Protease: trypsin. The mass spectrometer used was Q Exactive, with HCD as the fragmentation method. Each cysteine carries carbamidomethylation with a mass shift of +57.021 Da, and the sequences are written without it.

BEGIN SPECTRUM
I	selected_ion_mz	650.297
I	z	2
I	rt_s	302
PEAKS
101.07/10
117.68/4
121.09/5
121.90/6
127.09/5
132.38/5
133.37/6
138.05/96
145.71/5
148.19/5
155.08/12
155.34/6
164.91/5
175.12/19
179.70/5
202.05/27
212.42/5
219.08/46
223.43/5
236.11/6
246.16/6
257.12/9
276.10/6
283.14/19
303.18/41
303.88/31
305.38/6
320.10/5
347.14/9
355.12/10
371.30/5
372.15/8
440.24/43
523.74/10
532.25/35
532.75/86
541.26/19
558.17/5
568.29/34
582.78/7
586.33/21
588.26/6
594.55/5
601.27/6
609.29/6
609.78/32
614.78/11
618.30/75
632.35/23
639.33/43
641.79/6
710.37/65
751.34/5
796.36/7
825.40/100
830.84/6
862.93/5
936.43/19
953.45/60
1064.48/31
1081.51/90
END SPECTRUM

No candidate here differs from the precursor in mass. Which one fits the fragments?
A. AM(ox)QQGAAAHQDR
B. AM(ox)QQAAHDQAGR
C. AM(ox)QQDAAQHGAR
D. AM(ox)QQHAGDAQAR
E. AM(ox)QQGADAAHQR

AM(ox)QQDAAQHGAR (C).

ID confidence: near certain, 99%
Explained peaks: y8 (825.40), y10 (1081.51), y10-NH3++ (532.75), parent-CH4SO++ (618.30), y7 (710.37), y9 (953.45), b2 (219.08), y6 (639.33), y4 (440.24), y3 (303.18), y10-H2O++ (532.25), y5 (568.29), y10-NH3 (1064.48), y10++ (541.26), y1 (175.12), b3-CH4SO (283.14), y9-NH3 (936.43), b2-CH4SO (155.08), y11++ (614.78), immonium Q (101.07), int(QQ) (257.12), b3 (347.14), int(QQD) (372.15), b8-CH4SO (796.36), y11-CH4SO++ (582.78), parent-NH3++ (641.79), int(M(ox)Q) (276.10), y2 (246.16)